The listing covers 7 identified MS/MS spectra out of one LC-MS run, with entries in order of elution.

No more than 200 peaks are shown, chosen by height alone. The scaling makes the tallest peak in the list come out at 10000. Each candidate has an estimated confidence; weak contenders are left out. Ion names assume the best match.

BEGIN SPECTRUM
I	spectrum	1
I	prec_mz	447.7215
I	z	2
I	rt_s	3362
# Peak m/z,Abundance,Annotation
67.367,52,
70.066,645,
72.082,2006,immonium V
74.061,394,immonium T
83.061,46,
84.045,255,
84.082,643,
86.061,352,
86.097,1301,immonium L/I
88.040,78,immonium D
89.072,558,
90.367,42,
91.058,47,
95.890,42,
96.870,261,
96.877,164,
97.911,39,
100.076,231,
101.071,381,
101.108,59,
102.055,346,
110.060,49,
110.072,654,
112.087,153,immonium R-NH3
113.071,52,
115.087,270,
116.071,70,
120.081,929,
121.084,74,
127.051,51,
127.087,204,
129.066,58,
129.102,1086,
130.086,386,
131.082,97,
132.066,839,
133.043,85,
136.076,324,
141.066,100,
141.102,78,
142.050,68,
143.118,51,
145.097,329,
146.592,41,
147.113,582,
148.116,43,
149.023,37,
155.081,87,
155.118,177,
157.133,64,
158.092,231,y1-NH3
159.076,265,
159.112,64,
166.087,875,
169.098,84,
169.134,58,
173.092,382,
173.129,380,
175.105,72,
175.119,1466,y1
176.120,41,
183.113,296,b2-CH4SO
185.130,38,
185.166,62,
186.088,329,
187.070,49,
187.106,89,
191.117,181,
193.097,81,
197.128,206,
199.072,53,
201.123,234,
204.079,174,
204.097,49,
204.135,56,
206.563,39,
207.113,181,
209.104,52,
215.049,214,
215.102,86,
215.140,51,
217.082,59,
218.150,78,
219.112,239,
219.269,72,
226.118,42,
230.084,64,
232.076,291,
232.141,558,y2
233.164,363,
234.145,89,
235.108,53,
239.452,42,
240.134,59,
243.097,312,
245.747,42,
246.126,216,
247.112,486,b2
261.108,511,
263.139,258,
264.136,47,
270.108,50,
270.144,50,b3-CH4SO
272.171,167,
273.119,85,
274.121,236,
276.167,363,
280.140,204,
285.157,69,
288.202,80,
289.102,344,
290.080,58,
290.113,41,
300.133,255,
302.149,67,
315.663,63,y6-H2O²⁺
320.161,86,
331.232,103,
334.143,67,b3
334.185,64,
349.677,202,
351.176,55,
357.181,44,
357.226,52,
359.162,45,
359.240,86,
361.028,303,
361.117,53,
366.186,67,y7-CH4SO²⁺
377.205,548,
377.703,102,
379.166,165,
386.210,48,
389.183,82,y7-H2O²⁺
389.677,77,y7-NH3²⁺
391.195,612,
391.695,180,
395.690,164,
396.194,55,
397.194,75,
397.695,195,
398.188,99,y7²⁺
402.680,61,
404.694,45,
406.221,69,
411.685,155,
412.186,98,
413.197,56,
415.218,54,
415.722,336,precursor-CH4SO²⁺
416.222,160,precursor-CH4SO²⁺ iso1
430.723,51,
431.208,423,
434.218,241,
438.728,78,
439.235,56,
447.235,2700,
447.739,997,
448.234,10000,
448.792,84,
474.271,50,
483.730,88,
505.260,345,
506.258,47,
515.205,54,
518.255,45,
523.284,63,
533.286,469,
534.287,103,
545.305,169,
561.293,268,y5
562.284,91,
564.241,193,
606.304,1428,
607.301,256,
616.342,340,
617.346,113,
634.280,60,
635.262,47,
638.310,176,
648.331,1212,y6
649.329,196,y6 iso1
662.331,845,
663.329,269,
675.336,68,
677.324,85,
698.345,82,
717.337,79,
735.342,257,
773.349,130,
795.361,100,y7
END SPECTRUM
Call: VM[Oxidation]SLTDGR
Assignment confidence: very high, 98%
Cleavages seen: 5 of 7 | Observed mass: 893.428 Da

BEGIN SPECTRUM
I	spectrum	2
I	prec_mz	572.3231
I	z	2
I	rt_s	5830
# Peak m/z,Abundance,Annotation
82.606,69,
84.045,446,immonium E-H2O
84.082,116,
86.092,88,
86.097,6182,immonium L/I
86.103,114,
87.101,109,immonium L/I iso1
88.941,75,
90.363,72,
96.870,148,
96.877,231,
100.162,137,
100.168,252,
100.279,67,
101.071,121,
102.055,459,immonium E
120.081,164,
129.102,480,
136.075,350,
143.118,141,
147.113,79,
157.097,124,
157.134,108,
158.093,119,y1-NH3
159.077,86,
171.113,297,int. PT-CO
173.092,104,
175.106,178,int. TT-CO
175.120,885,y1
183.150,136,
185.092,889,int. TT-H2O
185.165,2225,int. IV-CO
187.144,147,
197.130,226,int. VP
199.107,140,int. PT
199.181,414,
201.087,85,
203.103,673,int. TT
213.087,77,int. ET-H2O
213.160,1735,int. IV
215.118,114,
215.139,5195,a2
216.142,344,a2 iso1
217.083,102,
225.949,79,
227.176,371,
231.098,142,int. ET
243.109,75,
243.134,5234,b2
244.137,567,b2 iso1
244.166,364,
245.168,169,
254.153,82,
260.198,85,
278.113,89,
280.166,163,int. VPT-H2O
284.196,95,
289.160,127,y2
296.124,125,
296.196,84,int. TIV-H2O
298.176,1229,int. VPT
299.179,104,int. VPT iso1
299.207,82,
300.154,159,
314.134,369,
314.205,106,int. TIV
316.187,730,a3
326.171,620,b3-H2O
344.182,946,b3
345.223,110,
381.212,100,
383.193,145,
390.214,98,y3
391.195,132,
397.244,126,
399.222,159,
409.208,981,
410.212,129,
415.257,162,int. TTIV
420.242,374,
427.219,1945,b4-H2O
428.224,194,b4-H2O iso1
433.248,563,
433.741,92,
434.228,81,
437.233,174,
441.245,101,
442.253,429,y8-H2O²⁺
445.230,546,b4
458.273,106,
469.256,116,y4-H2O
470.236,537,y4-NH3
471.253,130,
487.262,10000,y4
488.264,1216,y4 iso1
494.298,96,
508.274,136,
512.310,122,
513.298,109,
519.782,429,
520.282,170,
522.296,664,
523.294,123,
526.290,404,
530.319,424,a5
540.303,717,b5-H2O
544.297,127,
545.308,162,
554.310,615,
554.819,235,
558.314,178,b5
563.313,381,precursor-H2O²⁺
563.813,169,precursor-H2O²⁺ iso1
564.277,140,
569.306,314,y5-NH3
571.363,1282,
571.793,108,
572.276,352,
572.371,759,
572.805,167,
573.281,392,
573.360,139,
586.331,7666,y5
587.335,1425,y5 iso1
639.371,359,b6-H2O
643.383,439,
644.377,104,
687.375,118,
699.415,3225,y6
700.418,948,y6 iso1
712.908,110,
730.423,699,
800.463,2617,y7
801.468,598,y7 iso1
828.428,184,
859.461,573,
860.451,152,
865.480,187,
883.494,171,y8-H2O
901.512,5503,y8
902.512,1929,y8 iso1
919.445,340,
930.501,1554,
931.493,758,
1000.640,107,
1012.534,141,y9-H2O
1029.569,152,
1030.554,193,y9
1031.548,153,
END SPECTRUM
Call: LETTIVPTNR
Assignment confidence: very high, 99%
Cleavages seen: 9 of 9 | Observed mass: 1142.632 Da

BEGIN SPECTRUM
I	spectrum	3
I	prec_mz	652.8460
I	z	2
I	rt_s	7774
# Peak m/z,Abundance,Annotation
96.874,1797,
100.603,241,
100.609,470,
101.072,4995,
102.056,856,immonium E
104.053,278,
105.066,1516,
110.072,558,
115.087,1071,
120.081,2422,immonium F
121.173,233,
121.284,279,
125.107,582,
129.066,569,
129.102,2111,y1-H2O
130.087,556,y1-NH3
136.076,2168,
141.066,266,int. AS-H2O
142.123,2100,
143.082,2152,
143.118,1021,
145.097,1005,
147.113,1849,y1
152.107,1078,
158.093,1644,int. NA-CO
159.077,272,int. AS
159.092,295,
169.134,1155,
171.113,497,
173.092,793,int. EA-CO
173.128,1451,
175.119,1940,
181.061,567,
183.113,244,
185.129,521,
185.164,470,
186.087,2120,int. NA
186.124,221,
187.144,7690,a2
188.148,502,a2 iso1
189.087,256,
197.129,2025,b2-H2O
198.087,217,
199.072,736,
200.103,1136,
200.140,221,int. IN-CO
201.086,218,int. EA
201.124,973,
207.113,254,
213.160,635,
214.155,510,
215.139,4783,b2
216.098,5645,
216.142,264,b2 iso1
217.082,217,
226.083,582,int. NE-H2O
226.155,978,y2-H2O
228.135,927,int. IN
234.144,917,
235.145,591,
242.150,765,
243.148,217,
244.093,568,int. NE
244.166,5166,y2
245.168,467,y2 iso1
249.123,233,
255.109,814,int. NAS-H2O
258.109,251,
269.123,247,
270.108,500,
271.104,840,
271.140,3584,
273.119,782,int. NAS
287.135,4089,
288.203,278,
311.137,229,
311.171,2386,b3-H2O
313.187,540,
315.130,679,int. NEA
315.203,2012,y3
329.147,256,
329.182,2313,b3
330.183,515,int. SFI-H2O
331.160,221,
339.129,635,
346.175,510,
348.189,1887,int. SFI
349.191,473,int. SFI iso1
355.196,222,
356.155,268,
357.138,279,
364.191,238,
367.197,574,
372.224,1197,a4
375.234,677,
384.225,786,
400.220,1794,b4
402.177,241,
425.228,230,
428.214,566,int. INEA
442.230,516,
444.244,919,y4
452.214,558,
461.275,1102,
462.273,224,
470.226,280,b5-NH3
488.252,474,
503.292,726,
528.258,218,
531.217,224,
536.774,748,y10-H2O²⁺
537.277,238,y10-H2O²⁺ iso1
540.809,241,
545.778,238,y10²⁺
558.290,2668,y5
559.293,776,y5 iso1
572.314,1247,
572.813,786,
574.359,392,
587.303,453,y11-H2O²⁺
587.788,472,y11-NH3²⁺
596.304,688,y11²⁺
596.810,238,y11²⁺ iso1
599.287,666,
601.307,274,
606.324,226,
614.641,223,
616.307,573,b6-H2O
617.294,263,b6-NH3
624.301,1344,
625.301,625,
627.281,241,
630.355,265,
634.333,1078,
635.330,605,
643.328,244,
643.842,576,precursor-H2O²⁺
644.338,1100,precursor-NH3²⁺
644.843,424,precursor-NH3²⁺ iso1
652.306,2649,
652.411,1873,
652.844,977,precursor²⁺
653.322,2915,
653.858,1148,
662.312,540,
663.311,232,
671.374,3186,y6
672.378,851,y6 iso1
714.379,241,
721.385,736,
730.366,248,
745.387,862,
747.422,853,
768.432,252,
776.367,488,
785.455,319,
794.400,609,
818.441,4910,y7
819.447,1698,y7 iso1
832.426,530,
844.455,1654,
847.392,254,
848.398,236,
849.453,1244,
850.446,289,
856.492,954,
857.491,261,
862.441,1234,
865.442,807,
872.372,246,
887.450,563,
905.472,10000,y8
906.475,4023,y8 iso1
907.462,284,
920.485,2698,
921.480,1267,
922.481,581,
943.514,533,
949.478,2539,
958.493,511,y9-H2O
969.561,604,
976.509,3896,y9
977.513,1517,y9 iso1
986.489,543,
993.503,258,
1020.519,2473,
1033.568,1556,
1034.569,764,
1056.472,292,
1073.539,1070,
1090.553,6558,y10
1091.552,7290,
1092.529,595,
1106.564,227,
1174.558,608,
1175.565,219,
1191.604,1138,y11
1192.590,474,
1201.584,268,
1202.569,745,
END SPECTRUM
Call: LTNASFINEAPK
Assignment confidence: very high, 99%
Cleavages seen: 11 of 11 | Observed mass: 1303.677 Da
Apparently also in the isolation window: SQAASDLMQSIR, 2+, precursor 653.83. Ions: y1 175.119, b2 216.098, b3 287.135, y2 288.203, y3 375.234, y4 503.292, y5 634.333, y6 747.422, y7 862.441, y8 949.478, y9 1020.519, y10 1091.552

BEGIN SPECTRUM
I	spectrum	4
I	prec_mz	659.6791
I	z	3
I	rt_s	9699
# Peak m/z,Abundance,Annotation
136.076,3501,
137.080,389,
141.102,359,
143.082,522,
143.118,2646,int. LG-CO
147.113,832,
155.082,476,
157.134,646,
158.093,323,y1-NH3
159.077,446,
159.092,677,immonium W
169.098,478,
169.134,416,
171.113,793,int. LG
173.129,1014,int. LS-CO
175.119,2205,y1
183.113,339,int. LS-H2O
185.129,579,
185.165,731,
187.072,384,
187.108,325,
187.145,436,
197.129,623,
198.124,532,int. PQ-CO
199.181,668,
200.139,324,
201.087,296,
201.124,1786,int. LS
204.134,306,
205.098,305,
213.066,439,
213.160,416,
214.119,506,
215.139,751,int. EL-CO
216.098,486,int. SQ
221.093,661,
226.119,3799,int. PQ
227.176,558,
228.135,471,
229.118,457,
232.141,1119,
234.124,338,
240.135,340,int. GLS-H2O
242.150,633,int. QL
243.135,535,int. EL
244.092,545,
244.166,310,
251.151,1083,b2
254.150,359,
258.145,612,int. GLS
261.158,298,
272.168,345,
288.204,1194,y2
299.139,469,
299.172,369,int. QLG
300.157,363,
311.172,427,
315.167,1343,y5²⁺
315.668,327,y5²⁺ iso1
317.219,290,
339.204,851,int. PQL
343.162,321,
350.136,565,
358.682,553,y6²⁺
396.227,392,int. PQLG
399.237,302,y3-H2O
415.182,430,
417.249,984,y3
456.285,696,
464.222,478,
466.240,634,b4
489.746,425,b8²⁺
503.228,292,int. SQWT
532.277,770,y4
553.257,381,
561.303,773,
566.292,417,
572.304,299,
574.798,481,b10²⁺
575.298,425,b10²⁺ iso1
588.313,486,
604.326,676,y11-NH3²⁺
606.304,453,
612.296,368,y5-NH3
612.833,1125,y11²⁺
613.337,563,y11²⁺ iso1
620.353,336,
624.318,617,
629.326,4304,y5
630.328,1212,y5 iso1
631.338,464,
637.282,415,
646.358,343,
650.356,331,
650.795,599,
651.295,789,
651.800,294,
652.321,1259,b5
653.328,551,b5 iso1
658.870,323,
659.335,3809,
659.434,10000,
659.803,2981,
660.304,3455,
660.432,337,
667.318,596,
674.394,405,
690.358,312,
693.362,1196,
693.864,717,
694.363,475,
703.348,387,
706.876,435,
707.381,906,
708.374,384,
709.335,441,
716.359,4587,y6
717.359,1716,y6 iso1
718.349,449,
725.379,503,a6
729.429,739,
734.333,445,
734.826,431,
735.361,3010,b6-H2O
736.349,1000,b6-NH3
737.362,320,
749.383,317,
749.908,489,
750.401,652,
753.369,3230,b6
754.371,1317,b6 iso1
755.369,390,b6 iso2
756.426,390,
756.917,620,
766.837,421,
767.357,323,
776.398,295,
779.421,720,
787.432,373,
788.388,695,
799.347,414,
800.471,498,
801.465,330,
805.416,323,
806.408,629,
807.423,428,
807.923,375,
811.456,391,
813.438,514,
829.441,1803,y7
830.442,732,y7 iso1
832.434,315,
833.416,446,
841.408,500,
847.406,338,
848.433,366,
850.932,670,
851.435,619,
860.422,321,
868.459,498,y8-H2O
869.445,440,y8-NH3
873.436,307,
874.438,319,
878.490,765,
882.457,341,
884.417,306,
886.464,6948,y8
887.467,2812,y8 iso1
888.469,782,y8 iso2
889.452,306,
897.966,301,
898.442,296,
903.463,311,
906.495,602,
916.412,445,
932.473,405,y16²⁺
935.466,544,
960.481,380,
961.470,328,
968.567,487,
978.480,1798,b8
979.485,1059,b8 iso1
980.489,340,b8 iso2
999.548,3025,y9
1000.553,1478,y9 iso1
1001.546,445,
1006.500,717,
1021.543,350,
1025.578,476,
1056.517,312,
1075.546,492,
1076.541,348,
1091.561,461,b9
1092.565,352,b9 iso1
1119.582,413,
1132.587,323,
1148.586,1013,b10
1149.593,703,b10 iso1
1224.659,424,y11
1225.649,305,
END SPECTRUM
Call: LHSQWTPQLGLSPDELR
Assignment confidence: very high, 99%
Cleavages seen: 14 of 16 | Observed mass: 1976.015 Da

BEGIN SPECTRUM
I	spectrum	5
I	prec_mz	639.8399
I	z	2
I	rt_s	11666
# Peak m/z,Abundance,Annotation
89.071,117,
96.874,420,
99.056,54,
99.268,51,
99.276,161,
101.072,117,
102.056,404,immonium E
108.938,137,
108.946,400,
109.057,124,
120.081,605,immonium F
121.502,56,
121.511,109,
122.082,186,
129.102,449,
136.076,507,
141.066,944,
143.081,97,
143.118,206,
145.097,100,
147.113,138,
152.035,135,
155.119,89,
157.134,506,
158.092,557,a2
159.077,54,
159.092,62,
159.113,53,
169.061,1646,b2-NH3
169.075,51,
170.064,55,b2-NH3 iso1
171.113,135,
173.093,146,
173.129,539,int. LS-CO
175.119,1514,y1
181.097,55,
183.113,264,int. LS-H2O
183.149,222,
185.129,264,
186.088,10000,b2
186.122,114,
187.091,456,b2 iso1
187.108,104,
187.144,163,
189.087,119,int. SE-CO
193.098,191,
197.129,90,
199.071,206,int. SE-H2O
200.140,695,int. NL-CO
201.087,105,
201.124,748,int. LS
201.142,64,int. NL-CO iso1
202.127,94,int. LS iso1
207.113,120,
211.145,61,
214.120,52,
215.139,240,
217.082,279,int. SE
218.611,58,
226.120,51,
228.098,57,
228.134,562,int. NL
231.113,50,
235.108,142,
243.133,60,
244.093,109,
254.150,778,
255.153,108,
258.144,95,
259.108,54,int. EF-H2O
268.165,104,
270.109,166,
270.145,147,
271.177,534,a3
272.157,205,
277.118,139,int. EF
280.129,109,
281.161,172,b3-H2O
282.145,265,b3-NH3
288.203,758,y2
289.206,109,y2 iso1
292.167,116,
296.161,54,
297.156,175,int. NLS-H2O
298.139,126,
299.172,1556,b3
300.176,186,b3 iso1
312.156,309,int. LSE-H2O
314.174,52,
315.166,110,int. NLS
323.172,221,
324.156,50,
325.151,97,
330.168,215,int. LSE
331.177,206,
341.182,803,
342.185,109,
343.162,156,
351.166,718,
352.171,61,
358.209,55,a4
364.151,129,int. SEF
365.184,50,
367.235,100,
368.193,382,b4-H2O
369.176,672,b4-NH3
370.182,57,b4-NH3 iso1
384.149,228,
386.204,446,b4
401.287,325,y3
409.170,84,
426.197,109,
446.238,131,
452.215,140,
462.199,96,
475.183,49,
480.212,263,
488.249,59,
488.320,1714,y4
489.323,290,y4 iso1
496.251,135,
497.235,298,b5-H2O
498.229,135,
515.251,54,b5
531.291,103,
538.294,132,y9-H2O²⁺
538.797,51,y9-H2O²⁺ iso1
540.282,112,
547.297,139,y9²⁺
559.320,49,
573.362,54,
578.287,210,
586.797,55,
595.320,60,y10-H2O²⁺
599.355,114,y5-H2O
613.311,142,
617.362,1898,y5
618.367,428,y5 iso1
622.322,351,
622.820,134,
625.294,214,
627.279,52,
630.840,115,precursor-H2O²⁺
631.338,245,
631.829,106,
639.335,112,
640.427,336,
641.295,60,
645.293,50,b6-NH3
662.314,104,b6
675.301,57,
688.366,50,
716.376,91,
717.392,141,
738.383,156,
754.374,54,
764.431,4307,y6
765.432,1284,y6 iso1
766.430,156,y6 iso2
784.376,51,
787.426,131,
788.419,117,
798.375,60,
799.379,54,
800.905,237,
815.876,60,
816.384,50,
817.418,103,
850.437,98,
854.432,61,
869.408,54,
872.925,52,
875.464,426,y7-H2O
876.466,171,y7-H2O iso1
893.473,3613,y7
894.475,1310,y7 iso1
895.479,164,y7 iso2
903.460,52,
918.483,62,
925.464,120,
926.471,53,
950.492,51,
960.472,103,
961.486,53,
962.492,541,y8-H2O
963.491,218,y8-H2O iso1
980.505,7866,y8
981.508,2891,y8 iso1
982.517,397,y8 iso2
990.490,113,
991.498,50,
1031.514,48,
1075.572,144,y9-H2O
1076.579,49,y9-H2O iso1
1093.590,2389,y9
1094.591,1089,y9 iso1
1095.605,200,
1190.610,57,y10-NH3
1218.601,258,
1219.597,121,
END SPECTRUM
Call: ANLSEFESLLR
Assignment confidence: very high, 99%
Cleavages seen: 9 of 10 | Observed mass: 1277.665 Da

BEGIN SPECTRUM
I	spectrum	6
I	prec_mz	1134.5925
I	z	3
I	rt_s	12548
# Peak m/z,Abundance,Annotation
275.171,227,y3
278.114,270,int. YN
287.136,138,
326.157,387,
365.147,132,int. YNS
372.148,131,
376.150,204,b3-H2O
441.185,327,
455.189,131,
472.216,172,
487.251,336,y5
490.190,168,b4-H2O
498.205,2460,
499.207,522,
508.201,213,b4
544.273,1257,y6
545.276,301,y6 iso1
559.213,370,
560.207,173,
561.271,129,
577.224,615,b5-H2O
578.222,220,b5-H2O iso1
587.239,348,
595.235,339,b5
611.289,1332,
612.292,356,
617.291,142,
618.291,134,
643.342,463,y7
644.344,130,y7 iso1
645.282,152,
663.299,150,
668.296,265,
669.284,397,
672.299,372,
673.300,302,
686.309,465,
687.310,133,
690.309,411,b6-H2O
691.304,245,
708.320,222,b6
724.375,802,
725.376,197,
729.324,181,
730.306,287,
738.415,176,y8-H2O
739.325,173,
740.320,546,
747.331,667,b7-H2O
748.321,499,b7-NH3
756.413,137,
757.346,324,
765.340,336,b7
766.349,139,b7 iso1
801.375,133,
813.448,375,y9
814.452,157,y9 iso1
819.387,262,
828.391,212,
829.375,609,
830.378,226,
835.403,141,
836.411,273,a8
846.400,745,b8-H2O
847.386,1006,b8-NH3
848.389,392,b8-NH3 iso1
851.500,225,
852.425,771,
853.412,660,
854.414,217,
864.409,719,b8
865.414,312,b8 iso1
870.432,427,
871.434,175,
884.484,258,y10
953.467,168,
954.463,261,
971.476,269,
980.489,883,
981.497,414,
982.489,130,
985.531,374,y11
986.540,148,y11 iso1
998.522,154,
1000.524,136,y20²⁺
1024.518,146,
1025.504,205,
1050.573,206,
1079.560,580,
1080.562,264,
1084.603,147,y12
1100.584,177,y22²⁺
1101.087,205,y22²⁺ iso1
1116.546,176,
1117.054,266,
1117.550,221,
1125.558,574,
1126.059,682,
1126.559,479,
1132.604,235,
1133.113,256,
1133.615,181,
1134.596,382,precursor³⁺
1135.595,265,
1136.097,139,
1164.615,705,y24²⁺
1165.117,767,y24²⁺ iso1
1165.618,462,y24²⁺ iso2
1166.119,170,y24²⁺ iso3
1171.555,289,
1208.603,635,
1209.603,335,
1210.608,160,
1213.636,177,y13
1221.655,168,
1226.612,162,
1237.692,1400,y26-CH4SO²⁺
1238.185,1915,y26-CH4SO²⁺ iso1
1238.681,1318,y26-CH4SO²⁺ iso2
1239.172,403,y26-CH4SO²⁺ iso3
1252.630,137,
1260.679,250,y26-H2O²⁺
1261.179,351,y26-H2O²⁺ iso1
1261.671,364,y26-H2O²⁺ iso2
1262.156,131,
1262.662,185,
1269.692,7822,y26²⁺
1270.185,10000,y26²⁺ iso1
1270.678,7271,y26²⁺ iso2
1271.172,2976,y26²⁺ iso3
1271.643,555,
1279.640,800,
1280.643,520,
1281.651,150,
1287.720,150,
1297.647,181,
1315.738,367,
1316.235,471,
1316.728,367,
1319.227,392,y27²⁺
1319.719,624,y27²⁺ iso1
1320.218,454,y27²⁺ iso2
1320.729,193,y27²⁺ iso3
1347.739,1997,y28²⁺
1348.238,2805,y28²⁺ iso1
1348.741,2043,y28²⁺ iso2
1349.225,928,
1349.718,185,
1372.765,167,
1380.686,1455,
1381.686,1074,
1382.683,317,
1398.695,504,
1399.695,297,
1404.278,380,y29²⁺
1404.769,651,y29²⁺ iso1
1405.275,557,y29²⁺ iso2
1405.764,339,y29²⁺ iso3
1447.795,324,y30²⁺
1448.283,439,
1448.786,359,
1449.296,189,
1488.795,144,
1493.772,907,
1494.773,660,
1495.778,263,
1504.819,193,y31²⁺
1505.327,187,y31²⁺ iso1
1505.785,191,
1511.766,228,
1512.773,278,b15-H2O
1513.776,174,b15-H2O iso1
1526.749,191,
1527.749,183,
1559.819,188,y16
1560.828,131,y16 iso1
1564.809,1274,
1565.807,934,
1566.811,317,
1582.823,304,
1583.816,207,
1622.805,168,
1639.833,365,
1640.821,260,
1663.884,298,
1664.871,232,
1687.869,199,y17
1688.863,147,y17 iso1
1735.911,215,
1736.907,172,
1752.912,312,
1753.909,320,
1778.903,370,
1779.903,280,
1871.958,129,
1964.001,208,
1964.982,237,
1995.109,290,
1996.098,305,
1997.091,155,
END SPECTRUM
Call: ETYNSLGVPIGATVQAIQAM[Oxidation]KEVTAGLVGPDAGK
Assignment confidence: very high, 99%
Cleavages seen: 20 of 33 | Observed mass: 3400.756 Da

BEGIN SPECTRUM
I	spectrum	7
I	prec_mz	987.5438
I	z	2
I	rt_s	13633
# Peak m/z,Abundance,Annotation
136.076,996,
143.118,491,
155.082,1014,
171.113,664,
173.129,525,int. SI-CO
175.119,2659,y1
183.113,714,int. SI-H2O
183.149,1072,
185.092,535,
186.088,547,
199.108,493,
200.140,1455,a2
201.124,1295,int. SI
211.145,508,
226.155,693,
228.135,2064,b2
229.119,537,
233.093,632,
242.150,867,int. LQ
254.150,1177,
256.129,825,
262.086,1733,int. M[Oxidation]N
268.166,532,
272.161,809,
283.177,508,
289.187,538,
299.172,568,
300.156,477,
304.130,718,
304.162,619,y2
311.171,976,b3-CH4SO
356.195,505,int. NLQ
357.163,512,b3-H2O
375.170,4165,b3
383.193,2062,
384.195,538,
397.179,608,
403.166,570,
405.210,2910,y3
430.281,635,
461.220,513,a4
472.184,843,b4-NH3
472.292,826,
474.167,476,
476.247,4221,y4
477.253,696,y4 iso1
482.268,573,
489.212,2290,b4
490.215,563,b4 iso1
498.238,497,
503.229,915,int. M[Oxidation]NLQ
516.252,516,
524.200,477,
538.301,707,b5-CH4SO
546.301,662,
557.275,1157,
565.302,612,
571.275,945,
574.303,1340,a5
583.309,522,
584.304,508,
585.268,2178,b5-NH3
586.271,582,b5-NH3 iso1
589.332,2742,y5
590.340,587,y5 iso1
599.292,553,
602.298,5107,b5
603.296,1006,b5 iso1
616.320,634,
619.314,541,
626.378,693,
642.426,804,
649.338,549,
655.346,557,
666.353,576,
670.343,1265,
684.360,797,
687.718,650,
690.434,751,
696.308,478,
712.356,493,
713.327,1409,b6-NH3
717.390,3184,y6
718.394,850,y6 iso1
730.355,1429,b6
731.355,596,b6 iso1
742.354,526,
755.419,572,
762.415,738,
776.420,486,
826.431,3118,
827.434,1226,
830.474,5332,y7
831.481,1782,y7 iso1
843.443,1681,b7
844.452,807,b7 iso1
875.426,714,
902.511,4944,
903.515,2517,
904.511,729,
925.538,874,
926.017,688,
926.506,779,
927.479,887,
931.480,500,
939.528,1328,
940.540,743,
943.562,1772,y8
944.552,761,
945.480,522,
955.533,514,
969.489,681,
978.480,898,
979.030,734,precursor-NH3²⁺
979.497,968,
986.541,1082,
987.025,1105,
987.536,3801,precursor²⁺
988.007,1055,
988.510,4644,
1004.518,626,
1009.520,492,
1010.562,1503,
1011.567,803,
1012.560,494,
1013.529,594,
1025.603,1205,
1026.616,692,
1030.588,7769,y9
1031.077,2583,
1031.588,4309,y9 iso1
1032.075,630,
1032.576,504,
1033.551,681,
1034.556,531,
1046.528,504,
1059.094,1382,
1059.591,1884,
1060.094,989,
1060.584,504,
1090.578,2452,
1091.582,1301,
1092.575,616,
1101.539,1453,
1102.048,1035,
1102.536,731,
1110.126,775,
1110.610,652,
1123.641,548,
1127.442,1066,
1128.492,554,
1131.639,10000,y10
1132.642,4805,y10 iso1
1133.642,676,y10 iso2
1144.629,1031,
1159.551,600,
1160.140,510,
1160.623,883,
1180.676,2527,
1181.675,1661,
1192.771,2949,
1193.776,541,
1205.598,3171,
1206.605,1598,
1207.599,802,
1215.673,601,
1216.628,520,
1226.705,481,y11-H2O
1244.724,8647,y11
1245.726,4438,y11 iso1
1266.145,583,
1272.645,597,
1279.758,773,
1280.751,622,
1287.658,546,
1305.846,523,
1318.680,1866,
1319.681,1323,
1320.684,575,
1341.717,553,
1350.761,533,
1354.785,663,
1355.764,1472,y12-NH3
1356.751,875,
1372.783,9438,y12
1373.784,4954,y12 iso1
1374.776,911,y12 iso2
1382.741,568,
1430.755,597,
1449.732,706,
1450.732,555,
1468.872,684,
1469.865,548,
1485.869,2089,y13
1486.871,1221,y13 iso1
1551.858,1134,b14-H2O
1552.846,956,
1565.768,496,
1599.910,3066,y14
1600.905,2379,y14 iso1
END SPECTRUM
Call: NLM[Oxidation]NLQLTSILQLATER
Assignment confidence: very high, 99%
Cleavages seen: 15 of 16 | Observed mass: 1973.073 Da

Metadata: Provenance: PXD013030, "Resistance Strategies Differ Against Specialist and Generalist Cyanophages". Conditions of this sample: organism: Synechococcus; treatment: cyanophage infection. Protease used: trypsin. Peptides were fragmented with HCD and the spectra were recorded on Q Exactive.